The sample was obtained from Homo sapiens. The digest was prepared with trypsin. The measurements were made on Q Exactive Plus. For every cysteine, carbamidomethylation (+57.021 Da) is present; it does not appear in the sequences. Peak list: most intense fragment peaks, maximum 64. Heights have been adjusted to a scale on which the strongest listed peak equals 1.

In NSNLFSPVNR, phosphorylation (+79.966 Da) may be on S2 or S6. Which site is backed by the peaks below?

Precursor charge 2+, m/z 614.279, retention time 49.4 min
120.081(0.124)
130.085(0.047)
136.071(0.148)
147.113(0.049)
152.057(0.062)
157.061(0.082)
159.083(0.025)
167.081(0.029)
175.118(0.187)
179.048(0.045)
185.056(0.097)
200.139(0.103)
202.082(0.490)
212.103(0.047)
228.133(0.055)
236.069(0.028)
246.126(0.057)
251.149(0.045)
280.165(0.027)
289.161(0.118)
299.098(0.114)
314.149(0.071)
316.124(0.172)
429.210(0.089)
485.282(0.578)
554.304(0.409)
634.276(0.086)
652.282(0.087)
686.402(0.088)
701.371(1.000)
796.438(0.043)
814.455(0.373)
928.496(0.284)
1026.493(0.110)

Modified at S6: NSNLFS[Phospho]PVNR. Take b2 at 202.082, b3 at 316.124 and b4 at 429.210: this evidence fits S6 and not S2.

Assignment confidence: 99%
Labelled peaks: 175.118 [y1] | 289.161 [y2] | 485.282 [y4] | 652.282 [y5] | 202.082 [b2] | 316.124 [b3] | 429.210 [b4] | 554.304 [y5-H3PO4] | 634.276 [y5-H2O] | 701.371 [y6-H3PO4] | 814.455 [y7-H3PO4] | 928.496 [y8-H3PO4] | 185.056 [b2-NH3] | 299.098 [b3-NH3] | 200.139 [internal NL-CO] | 228.133 [internal NL] | 120.081 [F immonium]